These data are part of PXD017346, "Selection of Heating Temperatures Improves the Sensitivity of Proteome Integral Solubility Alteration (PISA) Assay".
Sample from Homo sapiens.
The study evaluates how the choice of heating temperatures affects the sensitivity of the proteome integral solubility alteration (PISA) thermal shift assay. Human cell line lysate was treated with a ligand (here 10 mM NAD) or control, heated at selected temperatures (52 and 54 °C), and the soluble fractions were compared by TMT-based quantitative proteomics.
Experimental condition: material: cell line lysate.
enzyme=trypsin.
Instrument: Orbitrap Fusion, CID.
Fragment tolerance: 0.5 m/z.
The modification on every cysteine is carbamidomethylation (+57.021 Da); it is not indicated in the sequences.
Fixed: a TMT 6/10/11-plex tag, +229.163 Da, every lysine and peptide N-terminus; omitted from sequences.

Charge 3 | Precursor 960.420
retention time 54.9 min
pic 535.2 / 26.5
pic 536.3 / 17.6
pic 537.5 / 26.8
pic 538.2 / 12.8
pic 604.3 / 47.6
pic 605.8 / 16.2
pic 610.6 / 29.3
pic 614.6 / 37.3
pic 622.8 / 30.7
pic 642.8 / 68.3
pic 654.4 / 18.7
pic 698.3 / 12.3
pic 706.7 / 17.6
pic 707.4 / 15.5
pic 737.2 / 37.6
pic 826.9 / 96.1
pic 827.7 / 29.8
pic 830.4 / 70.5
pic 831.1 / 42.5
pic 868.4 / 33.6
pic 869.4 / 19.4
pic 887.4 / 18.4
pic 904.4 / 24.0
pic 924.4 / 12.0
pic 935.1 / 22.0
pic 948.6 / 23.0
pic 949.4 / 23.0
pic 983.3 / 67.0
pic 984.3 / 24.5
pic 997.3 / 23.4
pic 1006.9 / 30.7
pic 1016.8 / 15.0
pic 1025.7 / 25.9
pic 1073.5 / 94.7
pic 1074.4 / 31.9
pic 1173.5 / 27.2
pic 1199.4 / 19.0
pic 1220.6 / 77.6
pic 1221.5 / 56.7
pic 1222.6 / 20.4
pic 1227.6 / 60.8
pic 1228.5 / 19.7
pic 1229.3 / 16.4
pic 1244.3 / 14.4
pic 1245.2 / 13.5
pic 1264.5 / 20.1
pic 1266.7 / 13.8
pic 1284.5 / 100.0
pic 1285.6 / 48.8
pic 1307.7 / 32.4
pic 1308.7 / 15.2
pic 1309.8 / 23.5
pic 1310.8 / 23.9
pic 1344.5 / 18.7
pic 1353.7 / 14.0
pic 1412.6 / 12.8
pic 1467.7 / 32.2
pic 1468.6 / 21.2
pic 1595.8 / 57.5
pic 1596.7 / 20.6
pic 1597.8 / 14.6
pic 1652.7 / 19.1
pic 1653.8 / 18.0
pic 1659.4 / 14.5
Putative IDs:
* LCTPEGWFSCQGPFDMDSCLSR (confidence 99%)
Backbone bonds with an ion: 14 of 21
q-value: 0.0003
Protein's organism: Homo sapiens
Measured neutral mass: 2878.238 Da
Labelled peaks:
- y4, 535.2
- y6, 737.2
- y7, 868.4
- y8, 983.3
- y10, 1227.6
- y11, 1284.5
- y11++, 642.8
- y12, 1412.6
- y12++, 706.7
- y17++, 1025.7
- b3, 604.3
- b6, 887.4
- b7, 1073.5
- b8, 1220.6
- b9, 1307.7
- b10, 1467.7
- b11, 1595.8
- b12, 1652.7
- b12++, 826.9
- b14++, 949.4
- b15++, 1006.9
- b18++, 1173.5
- b20++, 1309.8
- b5 or y14++, 830.4
- y16++ or b15-H2O++, 997.3
- y7 iso1, 869.4
- y8 iso1, 984.3
- b7 iso1, 1074.4
- b8 iso1, 1221.5
- y10 iso1, 1228.5
- y11 iso1, 1285.6
- b9 iso1, 1308.7
- b10 iso1, 1468.6
- b11 iso1, 1596.7
- b12 iso1, 1653.8